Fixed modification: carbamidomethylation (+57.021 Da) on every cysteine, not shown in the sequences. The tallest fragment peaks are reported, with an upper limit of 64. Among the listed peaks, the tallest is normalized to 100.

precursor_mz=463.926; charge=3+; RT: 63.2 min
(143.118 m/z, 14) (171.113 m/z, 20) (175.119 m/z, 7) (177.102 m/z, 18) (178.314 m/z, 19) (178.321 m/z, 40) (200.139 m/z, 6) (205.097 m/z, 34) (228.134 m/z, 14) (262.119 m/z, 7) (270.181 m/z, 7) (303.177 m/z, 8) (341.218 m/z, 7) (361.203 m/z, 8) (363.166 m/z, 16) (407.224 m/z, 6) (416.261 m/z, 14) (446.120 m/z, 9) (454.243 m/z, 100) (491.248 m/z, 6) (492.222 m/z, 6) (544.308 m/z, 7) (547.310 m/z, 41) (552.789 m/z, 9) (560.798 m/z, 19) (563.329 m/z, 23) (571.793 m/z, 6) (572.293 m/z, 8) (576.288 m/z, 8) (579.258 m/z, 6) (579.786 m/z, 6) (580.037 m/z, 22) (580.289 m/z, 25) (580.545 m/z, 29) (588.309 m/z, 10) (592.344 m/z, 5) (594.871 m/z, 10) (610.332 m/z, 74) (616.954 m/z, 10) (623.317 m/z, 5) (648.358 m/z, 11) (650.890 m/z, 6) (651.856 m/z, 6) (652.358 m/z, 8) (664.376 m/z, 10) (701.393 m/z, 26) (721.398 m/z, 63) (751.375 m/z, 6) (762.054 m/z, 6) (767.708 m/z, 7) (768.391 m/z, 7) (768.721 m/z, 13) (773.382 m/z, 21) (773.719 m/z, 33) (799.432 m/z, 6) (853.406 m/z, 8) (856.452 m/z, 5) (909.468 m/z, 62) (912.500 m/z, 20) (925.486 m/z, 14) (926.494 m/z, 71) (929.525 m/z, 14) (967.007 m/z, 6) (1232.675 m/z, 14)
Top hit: AVVFTGQYVLHR - 99%
Modifications: none
Formula: C65H100N18O16
Theoretical neutral mass: 1388.7565 Da
Intensity explained: 18%
Cleavages seen: 6 of 11
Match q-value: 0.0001
Measured neutral mass: 1388.756 Da
Fragment matches:
(143.118 m/z, 14)[a2] (171.113 m/z, 20)[b2] (175.119 m/z, 7)[y1] (177.102 m/z, 18)[unassigned] (178.314 m/z, 19)[unassigned] (178.321 m/z, 40)[unassigned] (200.139 m/z, 6)[unassigned] (205.097 m/z, 34)[unassigned] (228.134 m/z, 14)[unassigned] (262.119 m/z, 7)[unassigned] (270.181 m/z, 7)[b3] (303.177 m/z, 8)[unassigned] (341.218 m/z, 7)[unassigned] (361.203 m/z, 8)[unassigned] (363.166 m/z, 16)[unassigned] (407.224 m/z, 6)[y10+++] (416.261 m/z, 14)[unassigned] (446.120 m/z, 9)[unassigned] (454.243 m/z, 100)[unassigned] (491.248 m/z, 6)[unassigned] (492.222 m/z, 6)[unassigned] (544.308 m/z, 7)[unassigned] (547.310 m/z, 41)[unassigned] (552.789 m/z, 9)[z9++] (560.798 m/z, 19)[y9++] (563.329 m/z, 23)[unassigned] (571.793 m/z, 6)[unassigned] (572.293 m/z, 8)[unassigned] (576.288 m/z, 8)[unassigned] (579.258 m/z, 6)[unassigned] (579.786 m/z, 6)[unassigned] (580.037 m/z, 22)[unassigned] (580.289 m/z, 25)[unassigned] (580.545 m/z, 29)[unassigned] (588.309 m/z, 10)[unassigned] (592.344 m/z, 5)[c6] (594.871 m/z, 10)[unassigned] (610.332 m/z, 74)[y10++] (616.954 m/z, 10)[unassigned] (623.317 m/z, 5)[unassigned] (648.358 m/z, 11)[unassigned] (650.890 m/z, 6)[unassigned] (651.856 m/z, 6)[z11++] (652.358 m/z, 8)[z11++ isotope] (664.376 m/z, 10)[unassigned] (701.393 m/z, 26)[unassigned] (721.398 m/z, 63)[unassigned] (751.375 m/z, 6)[unassigned] (762.054 m/z, 6)[unassigned] (767.708 m/z, 7)[unassigned] (768.391 m/z, 7)[unassigned] (768.721 m/z, 13)[unassigned] (773.382 m/z, 21)[unassigned] (773.719 m/z, 33)[unassigned] (799.432 m/z, 6)[z6] (853.406 m/z, 8)[unassigned] (856.452 m/z, 5)[z7] (909.468 m/z, 62)[unassigned] (912.500 m/z, 20)[unassigned] (925.486 m/z, 14)[unassigned] (926.494 m/z, 71)[unassigned] (929.525 m/z, 14)[unassigned] (967.007 m/z, 6)[unassigned] (1232.675 m/z, 14)[c11]

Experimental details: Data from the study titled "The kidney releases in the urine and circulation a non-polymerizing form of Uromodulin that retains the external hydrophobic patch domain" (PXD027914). Sample conditions: organism: Homo sapiens; method: Orbitrap Fusion Lumos, trypsin digest, EThcD. The enzyme used for digestion was trypsin. Method used for fragmentation: EThcD.